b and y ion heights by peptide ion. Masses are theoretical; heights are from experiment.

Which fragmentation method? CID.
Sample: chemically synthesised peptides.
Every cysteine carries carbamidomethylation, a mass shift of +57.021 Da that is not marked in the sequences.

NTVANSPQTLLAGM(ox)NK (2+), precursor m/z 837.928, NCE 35
261.1557	4	y2
315.1663	13	b3
386.2034	14	b4
408.1911	2	y3
465.2126	39	y4
500.2463	7	b5
536.2497	52	y5
544.7921	2	y10 2+
587.2784	23	b6
588.3081	5	y11 2+
645.3295	3	y12 2+
649.3338	57	y6
680.8481	19	y13 2+
730.3823	47	y14 2+
762.4178	15	y7
780.9061	4	y15 2+
812.3897	9	b8
863.4655	17	y8
913.4374	4	b9
991.5241	11	y9
1026.5215	11	b10
1088.5769	100	y10
1139.6055	19	b11
1175.6089	56	y11
1210.6426	20	b12
1267.6641	2	b13
1289.6519	45	y12
1360.6890	49	y13
1414.6995	5	b14
1459.7573	3	y14
1528.7424	2	b15

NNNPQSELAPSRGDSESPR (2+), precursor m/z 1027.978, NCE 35
343.1360	1	b3
359.2037	23	y3
488.2463	2	y4
575.2784	100	y5
579.7785	1	y11 2+
636.3206	10	y12 2+
655.2794	3	b6
690.3053	2	y6
700.8419	2	y13 2+
740.8424	2	b14 2+
744.3578	2	y14 2+
747.3268	9	y7
784.3220	3	b7
848.8797	5	b16 2+
856.9136	24	y16 2+
897.4061	3	b8
913.9350	5	y17 2+
968.4432	5	b9
970.9565	6	y18 2+
990.4599	2	y9
1087.5127	6	y10
1158.5498	3	y11
1271.6339	6	y12
1308.6292	7	b12
1365.6505	2	b13
1480.6775	84	b14
1567.7096	1	b15
1696.7521	17	b16
1783.7842	2	b17
1880.8369	2	b18

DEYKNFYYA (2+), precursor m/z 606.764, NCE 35
245.0768	8	b2
253.1183	27	y2
408.1401	8	b3
416.1816	7	y3
480.7085	16	b7 2+
484.7292	4	y7 2+
536.2351	7	b4
549.2505	26	y8 2+
562.2402	74	b8 2+
563.2500	77	y4
650.2780	3	b5
677.2930	3	y5
797.3464	14	b6
805.3879	11	y6
960.4098	100	b7
968.4512	20	y7
1123.4731	3	b8

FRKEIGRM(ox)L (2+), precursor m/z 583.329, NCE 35
279.1373	12	y2
304.1768	50	b2
432.2718	59	b3
444.2641	100	b7 2+
492.2599	16	y4
509.7950	41	y8 2+
517.7819	72	b8 2+
561.3143	88	b4
605.3439	62	y5
674.3984	12	b5
731.4199	6	b6
734.3865	31	y6
862.4815	47	y7
887.5210	9	b7

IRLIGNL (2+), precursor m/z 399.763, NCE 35
132.1019	19	y1
246.1448	13	y2
248.6839	9	b4 2+
270.1924	19	b2
277.1947	5	b5 2+
303.1663	50	y3
334.2161	21	b6 2+
343.2214	6	y6 2+
383.2765	29	b3
416.2504	8	y4
496.3606	100	b4
529.3344	16	y5
553.3820	17	b5
667.4250	91	b6
685.4355	13	y6

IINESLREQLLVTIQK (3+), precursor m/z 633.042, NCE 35
227.1754	5	b2
341.2183	4	b3
388.2554	2	y3
407.7735	1	y7 2+
413.7427	1	b7 2+
470.2609	2	b4
471.8028	2	y8 2+
489.3031	8	y4
536.3240	2	y9 2+
542.2933	17	b9 2+
557.2930	5	b5
588.3715	14	y5
598.8353	21	b10 2+
614.3746	39	y10 2+
655.3774	8	b11 2+
670.3770	4	b6
701.4556	11	y6
704.9116	7	b12 2+
714.4327	8	y12 2+
755.4354	3	b13 2+
778.9540	21	y13 2+
814.5397	5	y7
826.4781	6	b7
835.9754	100	y14 2+
876.0067	5	b15 2+
892.5175	6	y15 2+
942.5983	1	y8
1083.5793	2	b9
1196.6633	1	b10

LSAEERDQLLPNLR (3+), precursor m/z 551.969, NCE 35
201.1234	6	b2
250.1530	7	y4 2+
306.6950	2	y5 2+
401.2031	2	b4
402.2459	3	y3
465.2198	8	b8 2+
499.2987	76	y4
521.7618	31	b9 2+
530.2457	2	b5
562.8304	4	y9 2+
578.3038	33	b10 2+
612.3828	14	y5
627.3517	12	y10 2+
686.3468	1	b6
691.8730	19	y11 2+
725.4669	5	y6
727.3915	100	y12 2+
770.9075	38	y13 2+
929.4323	4	b8
1042.5164	8	b9
1155.6005	2	b10

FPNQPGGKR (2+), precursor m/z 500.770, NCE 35
175.1190	14	y1
209.1321	1	y4 2+
245.1284	7	b2
257.6584	2	y5 2+
303.2139	2	y2
321.6877	2	y6 2+
359.1714	5	b3
360.2354	3	y3
378.7092	18	y7 2+
413.7140	2	b8 2+
417.2568	6	y4
427.2356	100	y8 2+
487.2299	28	b4
514.3096	85	y5
584.2827	2	b5
641.3042	2	b6
642.3682	22	y6
756.4111	27	y7
826.4206	10	b8
853.4639	3	y8

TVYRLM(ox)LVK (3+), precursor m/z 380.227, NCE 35
201.1234	9	b2
469.7782	100	y7 2+
519.3124	2	y8 2+
520.2878	2	b4